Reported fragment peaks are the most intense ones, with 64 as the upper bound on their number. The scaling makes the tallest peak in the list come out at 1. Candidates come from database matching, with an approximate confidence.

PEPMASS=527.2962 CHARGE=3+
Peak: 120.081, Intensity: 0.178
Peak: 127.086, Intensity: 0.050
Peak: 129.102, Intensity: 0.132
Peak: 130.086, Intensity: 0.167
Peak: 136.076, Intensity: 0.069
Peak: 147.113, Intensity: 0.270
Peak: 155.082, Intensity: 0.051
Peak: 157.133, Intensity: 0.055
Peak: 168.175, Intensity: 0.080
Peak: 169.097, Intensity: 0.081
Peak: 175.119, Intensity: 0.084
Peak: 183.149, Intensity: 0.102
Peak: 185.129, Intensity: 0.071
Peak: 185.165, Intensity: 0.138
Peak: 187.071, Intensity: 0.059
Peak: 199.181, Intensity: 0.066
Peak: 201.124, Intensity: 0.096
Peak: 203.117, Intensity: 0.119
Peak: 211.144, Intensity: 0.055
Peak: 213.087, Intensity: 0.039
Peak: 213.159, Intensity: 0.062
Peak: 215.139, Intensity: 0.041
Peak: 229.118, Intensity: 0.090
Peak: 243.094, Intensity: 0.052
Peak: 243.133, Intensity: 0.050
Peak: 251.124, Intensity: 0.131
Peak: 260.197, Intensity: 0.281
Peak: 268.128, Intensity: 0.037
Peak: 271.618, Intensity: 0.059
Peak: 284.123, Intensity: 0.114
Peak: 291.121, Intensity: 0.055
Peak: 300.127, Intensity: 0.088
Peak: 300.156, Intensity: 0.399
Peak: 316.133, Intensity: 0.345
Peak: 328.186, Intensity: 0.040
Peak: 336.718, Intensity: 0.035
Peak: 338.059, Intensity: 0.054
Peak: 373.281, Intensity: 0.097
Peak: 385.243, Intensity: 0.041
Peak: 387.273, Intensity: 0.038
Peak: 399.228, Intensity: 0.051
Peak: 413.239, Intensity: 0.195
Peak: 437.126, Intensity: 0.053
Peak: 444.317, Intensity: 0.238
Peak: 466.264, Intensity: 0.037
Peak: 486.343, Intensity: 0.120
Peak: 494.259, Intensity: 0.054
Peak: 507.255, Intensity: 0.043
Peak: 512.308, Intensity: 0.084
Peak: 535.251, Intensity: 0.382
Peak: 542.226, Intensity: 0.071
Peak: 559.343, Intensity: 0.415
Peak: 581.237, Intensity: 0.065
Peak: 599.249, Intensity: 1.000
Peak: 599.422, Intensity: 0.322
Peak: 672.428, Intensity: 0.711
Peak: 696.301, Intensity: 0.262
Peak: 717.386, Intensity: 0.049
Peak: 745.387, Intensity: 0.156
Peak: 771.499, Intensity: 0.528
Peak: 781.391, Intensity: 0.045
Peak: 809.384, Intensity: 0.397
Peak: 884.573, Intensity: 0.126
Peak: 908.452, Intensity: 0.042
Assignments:
* 147.113 = y1 +K
* 260.197 = y2 +L
* 373.281 = y3 +L
* 444.317 = y4 +A
* 559.343 = y5 +D
* 672.428 = y6 +L
* 336.718 = y6^2
* 771.499 = y7 +V
* 884.573 = y8 +L
* 169.097 = b2 +PA
* 316.133 = b3 +M[Oxidation]
* 542.226 = b5 +PE
* 599.249 = b6 +G
* 696.301 = b7 +P
* 809.384 = b8 +L
* 908.452 = b9 +V
* 129.102 = y1-H2O
* 130.086 = y1-NH3
* 535.251 = b6-CH4SO
* 581.237 = b6-H2O
* 745.387 = b8-CH4SO
* 781.391 = a8
* 127.086 = internal GP-CO
* 155.082 = internal GP
* 157.133 = internal AL-CO
* 183.149 = internal PL-CO
* 185.129 = internal AL
* 185.165 = internal LV-CO
* 187.071 = internal EG
* 201.124 = internal LD-CO
* 211.144 = internal PL
* 213.159 = internal LV
* 229.118 = internal LD
* 284.123 = internal PEG
* 300.156 = internal LDA
* 328.186 = internal VLD
* 413.239 = internal LDAL
* 494.259 = internal PEGPL
Candidate sequences:
  PAM[Oxidation]PEGPLVLDALLK | strong, 95%
Molecular formula: C72H122N16O21S | Calculated mass: 1578.8691 Da | Share of listed intensity explained: 79% | Backbone bonds with an ion: 12 of 14 | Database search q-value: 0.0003 | Precursor neutral mass: 1578.867 Da

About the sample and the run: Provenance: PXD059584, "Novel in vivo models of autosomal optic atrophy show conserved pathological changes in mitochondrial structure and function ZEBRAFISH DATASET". The sample originates from Danio rerio. Experimental condition: material: larval heads. Digest: trypsin. Acquired on Q Exactive. Where isotope peaks gave a fragment's charge, it was converted to its singly charged m/z.